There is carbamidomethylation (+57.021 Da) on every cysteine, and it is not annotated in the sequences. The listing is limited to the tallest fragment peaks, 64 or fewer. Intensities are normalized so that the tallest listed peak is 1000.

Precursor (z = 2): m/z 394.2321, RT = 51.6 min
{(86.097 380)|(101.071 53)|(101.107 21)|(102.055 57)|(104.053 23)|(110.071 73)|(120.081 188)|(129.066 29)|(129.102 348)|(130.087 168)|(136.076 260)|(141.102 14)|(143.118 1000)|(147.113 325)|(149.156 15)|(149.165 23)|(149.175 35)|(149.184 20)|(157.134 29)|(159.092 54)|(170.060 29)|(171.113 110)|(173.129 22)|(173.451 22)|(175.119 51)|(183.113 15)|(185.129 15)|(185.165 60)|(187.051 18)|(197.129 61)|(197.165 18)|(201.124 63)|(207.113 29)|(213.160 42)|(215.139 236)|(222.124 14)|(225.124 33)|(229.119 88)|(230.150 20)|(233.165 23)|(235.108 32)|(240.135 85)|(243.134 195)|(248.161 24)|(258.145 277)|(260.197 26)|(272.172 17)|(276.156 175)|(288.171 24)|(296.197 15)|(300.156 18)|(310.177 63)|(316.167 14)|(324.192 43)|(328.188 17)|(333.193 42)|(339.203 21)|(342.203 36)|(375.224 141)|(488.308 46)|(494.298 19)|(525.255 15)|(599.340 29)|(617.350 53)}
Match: GIEIVEK (0.75)
Measured neutral mass: 786.450 Da
Ion assignments: 147.113 = y1; 276.156 = y2; 375.224 = y3; 488.308 = y4; 617.350 = y5; 171.113 = b2; 300.156 = b3; 129.102 = y1-H2O; 130.087 = y1-NH3; 258.145 = y2-H2O; 599.340 = y5-H2O; 494.298 = b5-H2O; 143.118 = a2; 185.165 = int. IV-CO; 201.124 = int. VE-CO; 213.160 = int. IV; 215.139 = int. IE-CO; 225.124 = int. IE-H2O; 229.119 = int. VE; 243.134 = int. IE; 324.192 = int. EIV-H2O; 342.203 = int. EIV; 86.097 = imm L/I; 101.107 = imm K; 102.055 = imm E

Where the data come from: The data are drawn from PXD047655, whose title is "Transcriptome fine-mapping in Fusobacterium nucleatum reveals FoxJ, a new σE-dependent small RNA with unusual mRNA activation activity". The sample originates from Fusobacterium nucleatum subsp. nucleatum ATCC 23726. Conditions of this sample: strain: ATCC 23726; material: cells; genome: NZ_CP028109.1. Peptides were produced with trypsin as the protease. Acquisition details: instrument Orbitrap Fusion, fragmentation HCD.